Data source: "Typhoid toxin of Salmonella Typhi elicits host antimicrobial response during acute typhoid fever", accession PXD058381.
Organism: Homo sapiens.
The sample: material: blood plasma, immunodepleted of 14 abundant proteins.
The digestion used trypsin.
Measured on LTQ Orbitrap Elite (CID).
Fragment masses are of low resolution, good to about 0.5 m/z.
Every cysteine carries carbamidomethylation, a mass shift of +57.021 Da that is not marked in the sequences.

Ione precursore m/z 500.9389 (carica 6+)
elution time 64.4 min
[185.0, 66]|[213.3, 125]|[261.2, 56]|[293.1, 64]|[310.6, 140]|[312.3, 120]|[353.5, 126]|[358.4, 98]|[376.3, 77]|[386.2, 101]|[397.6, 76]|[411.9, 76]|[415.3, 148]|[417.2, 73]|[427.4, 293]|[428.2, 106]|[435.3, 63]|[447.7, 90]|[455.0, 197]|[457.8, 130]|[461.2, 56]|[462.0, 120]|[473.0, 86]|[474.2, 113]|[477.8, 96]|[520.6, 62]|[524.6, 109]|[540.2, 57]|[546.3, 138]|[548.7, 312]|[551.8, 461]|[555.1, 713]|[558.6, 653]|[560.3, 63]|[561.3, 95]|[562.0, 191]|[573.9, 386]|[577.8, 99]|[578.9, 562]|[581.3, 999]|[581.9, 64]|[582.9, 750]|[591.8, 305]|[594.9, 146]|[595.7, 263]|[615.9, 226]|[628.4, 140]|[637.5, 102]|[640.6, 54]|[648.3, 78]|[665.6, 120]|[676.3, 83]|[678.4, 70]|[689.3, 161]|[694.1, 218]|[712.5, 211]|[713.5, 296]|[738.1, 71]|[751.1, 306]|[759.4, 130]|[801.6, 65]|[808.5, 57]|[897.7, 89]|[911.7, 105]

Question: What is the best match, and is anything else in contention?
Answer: VLQIEKEGAIHREELVYELNPLDHR - 0.99

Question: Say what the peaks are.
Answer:
- 582.9: b5 or b15 3+
- 578.9: y9 2+
- 751.1: y6
- 694.1: b6-NH3
- 594.9: y14 3+
- 376.3: y6 2+
- 185.0: a2
- 540.2: y4
- 640.6: y15 3+

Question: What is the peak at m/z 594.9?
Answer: The signal at m/z 594.9 corresponds to y14 3+, namely the last 14 residues (REELVYELNPLDHR), charge 3+.

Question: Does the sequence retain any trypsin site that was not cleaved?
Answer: Cleavage was missed after K6 and R12, for a total of 2.